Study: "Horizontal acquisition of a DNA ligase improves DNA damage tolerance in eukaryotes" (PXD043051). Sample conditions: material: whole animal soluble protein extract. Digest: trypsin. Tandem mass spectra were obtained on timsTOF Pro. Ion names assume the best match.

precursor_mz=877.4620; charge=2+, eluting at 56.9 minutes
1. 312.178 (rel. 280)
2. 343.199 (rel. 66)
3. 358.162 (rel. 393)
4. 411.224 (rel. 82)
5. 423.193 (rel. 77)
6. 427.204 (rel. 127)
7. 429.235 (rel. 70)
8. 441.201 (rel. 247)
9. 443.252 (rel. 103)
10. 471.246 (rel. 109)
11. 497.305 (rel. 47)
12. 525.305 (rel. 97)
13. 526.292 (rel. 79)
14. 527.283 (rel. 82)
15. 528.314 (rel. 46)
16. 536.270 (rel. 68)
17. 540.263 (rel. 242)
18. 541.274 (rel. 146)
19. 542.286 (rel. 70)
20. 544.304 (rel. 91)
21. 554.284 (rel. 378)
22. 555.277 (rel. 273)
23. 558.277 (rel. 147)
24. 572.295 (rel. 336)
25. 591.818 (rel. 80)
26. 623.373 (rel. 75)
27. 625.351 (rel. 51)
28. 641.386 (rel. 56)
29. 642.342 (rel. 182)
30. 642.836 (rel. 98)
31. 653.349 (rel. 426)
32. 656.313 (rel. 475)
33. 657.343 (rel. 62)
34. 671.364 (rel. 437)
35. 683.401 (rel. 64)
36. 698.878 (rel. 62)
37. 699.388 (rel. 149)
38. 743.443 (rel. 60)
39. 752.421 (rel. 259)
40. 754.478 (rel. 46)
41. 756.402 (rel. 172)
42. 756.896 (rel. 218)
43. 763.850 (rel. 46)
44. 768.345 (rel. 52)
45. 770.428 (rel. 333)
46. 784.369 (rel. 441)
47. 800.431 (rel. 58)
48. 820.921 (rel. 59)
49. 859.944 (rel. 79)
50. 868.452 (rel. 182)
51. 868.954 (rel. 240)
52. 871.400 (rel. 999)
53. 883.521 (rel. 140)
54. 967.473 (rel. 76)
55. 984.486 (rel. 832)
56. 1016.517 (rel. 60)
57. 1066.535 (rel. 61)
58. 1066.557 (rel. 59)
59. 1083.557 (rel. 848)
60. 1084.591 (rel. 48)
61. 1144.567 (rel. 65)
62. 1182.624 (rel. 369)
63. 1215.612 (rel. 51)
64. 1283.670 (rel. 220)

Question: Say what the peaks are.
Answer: 871.400 (y_7+); 1083.557 (y_9+); 984.486 (y_8+); 656.313 (y_5+); 784.369 (y_6+); 671.364 (b_6+); 653.349 (b_6-H2O+); 358.162 (b_3+); 554.284 (b_5-H2O+); 1182.624 (y_10+); 572.295 (b_5+); 770.428 (b_7+); 312.178 (y_2+); 752.421 (b_7-H2O+); 868.954 (parent-NH3++); 1283.670 (y_11+); 868.452 (parent-H2O++); 642.342 (y_11++); 756.402 (y_13++); 883.521 (b_8+); 427.204 (y_3+); 471.246 (b_4+); 443.252 (a_4+); 591.818 (y_10++); 967.473 (y_8-NH3+); 542.286 (y_9++); 429.235 (int DLTV); 698.878 (y_12++); 1066.535 (y_9-NH3+); 820.921 (y_14++)

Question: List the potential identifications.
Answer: LEDLTVVLSQTQDHR
Conf.: secure

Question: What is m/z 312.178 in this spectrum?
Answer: At m/z 312.178: y_2+, corresponding to the last 2 residues (HR), charge 1+.

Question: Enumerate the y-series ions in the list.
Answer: y2, y3, y5, y6, y7, y8, y9, y10, y11, y12, y13 and y14.

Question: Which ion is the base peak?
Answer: m/z 871.400: y_7+, the last 7 residues (SQTQDHR), charge 1+.

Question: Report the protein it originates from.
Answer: V-type proton ATPase subunit a (EDS130_LOCUS13761, A0A814F717, Adineta ricciae), residues 282 to 296 (other genes whose proteins hold it: 11).